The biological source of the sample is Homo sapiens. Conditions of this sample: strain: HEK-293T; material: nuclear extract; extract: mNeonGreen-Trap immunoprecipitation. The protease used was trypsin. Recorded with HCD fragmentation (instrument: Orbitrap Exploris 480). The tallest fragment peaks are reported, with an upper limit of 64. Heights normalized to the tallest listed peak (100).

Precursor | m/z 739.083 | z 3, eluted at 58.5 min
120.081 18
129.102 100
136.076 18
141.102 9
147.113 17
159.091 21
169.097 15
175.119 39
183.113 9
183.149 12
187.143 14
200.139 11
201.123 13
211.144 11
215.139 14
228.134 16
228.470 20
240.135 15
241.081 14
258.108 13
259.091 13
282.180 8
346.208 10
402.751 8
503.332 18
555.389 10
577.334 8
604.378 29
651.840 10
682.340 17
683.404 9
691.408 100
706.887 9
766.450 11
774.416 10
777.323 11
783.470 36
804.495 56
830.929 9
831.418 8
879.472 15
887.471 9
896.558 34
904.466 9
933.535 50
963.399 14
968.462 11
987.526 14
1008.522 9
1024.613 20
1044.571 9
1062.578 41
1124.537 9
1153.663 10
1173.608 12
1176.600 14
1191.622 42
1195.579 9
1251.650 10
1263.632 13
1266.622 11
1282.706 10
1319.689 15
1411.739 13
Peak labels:
ion	m/z
y1 +R	175.119
y4 +SLK	503.332
y5 +T	604.378
y6 +S	691.408
y6++	346.208
y7 +L	804.495
y7++	402.751
y8 +E	933.535
y9 +E	1062.578
y10 +E	1191.622
y11 +Q	1319.689
y15++	830.929
y16++ +L	887.471
y18++ +SL	987.526
b5	555.389
b8 +NGG	783.470
b9 +L	896.558
b10 +Q	1024.613
b11 +E	1153.663
b11++	577.334
b12 +E	1282.706
b13 +E	1411.739
y3-NH3++	200.139
y9-H2O	1044.571
y10-H2O	1173.608
y11-NH3++	651.840
b8-NH3	766.450
int LS-H2O	183.113
int LS	201.123
int LN	228.134
int EE-H2O	241.081
int QE	258.108
int EE	259.091
Match: KLSLLNGGLQEEELSTSLKR (confident)
PTMs: none
Molecular formula: C95H167N27O33
Bonds covered: 13 of 19
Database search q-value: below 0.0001
Source protein: Kinesin-like protein KIF20A (KIF20A, O95235)
Residues: 224-243
Species: Homo sapiens
Residues the ladder does not order: K1-L2, S3-L4, N6-G8, S17-K19